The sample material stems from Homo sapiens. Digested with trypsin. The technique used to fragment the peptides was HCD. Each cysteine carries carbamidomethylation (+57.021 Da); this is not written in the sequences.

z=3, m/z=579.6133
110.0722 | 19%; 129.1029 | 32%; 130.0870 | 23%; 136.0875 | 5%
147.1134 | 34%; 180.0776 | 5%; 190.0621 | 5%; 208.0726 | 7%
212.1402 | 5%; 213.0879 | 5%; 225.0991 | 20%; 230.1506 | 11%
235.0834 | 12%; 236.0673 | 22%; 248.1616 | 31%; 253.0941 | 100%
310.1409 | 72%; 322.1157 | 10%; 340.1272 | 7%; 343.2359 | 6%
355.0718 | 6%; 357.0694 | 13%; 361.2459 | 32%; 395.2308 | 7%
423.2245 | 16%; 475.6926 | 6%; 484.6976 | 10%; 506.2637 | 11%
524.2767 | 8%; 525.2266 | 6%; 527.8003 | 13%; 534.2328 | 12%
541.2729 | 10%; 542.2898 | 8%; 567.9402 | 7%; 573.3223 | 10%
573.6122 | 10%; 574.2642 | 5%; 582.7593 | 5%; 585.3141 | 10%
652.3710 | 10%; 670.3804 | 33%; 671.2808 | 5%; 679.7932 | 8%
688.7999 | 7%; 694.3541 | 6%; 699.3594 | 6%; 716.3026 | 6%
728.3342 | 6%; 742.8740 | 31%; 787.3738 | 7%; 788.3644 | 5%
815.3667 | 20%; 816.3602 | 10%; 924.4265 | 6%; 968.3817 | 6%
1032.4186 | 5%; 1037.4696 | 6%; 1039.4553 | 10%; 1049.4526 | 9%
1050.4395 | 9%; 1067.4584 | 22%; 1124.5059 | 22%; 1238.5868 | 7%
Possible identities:
1) DHSNNDREVPPDLTK, probability 99%
Calculated monoisotopic mass: 1735.8125 Da
Species: Homo sapiens
Residues whose order the peaks leave open: R7-E8, P11-D12
Fragment ions: y1 147.11, y2 248.16, y3 361.25, y5 573.32, y6 670.38, y9²⁺ 527.80, y10²⁺ 585.31, y12²⁺ 699.36, y13²⁺ 742.87, y14³⁺ 541.27, b2 253.09, b3 340.13, b8 968.38, b8²⁺ 484.70, b9 1067.46, b9²⁺ 534.23, b10²⁺ 582.76, b12²⁺ 688.80, y1-H2O 129.10, y1-NH3 130.09, y2-H2O 230.15, y3-H2O 343.24, y6-H2O 652.37, b2-H2O 235.08, b3-H2O 322.12, b8-H2O²⁺ 475.69, b9-H2O 1049.45, b9-NH3 1050.44, b9-H2O²⁺ 525.23, b12-H2O²⁺ 679.79, a2 225.10, a9 1039.46, parent-H2O³⁺ 573.61, PD internal 213.09, PPD internal 310.14, EVPP internal 423.22, PPDLT internal 524.28, imm. H 110.07